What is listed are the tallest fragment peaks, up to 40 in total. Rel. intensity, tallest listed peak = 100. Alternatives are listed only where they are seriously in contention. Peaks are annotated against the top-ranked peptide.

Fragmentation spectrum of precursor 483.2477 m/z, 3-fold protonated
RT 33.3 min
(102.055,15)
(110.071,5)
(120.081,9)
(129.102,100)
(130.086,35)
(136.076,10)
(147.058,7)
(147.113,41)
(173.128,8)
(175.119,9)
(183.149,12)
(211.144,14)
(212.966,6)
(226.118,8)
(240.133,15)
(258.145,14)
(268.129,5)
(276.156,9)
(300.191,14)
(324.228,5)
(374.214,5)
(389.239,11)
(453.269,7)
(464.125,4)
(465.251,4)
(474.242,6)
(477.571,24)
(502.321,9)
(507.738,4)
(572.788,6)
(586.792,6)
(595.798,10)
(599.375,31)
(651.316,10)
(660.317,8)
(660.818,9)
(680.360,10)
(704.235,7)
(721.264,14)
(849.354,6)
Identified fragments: 147.113 = y(1), 276.156 = y(2), 389.239 = y(3), 502.321 = y(4), 599.375 = y(5), 300.191 = y(5)^2+, 595.798 = y(9)^2+, 660.317 = y(10)^2+, 258.145 = b(2), 721.264 = b(5), 849.354 = b(6), 586.792 = b(9)^2+, 651.316 = b(10)^2+, 129.102 = y(1)-H2O, 130.086 = y(1)-NH3, 240.133 = b(2)-H2O, 704.235 = b(5)-NH3, 477.571 = precursor-NH3^3+, 183.149 = int PL-CO, 211.144 = int PL, 324.228 = int PLL, 453.269 = int PLLE, 464.125 = int C[+71.0371]C[+71.0371]D, 102.055 = immonium E, 660.818 = y(10)^2+ iso1
Best match: KEC[+71.0371]C[+71.0371]DKPLLEK
Est. probability: 99%
Mods: propionamide on C3 and propionamide on C4 | Chemical formula: C61H106N16O20S2 | Monoisotopic mass: 1446.7211 Da | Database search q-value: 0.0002 | Species: Bos taurus | Observed mass: 1446.721 Da

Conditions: The sample comes from Bos taurus. Sample details: strain: German Holstein; material: kidney cortex and medulla; medium: total mixed ration, 15% crude protein. Proteins were cut into peptides with trypsin. Run on Q Exactive HF.